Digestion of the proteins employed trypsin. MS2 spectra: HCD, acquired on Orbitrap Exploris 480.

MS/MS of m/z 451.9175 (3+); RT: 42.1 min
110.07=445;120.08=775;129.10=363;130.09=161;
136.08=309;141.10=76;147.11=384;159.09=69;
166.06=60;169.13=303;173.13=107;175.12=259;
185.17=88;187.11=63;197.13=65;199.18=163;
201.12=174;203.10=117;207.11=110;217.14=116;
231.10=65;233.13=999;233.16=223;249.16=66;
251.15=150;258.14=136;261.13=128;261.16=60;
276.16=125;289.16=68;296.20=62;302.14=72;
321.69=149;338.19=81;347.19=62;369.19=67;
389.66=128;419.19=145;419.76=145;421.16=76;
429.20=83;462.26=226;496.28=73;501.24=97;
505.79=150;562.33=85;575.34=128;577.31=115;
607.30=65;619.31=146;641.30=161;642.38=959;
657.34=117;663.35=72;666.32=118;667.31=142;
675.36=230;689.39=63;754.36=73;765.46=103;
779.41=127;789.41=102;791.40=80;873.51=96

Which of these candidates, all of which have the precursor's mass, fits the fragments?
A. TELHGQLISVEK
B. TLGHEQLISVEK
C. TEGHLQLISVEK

Candidate A.

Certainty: 0.99
Fragment matches: y1 147.11 | y2 276.16 | y4 462.26 | y5 575.34 | y8 873.51 | y9++ 505.79 | y10++ 562.33 | b2 231.10 | b6 666.32 | b7 779.41 | y1-H2O 129.10 | y1-NH3 130.09 | y2-H2O 258.14 | H immonium 110.07